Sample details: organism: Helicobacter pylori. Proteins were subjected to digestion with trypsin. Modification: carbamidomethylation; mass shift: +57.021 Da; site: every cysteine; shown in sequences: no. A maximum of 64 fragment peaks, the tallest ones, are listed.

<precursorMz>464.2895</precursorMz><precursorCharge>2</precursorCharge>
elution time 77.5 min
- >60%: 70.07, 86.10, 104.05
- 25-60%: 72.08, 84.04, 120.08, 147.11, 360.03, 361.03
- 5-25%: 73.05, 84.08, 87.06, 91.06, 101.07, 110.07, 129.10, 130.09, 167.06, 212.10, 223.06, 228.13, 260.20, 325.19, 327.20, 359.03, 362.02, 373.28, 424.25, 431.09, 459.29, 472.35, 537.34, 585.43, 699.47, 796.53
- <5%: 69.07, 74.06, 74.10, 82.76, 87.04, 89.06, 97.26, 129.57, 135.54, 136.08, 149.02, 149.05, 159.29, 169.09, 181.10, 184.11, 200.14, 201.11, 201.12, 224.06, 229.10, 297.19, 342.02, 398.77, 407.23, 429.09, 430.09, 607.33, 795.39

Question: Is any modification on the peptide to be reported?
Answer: No, none to report.

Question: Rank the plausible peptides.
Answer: MPNIVLLK, 99%

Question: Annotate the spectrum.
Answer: imm P 70.07; imm V 72.08; imm K-NH3 84.08; imm L/I 86.10; imm N 87.06; imm M 104.05; y1-H2O 129.10; y1-NH3 130.09; y1 147.11; int PN-CO 184.11; int NI-CO 200.14; a2 201.11; int PN 212.10; int NI 228.13; b2 229.10; y2 260.20; int PNI 325.19; int NIV 327.20; y3 373.28; y7²⁺ 398.77; int PNIV 424.25; y4 472.35; int PNIVL 537.34; y5 585.43; y6 699.47; y7 796.53

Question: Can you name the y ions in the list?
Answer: y1, y2, y3, y4, y5, y6 and y7.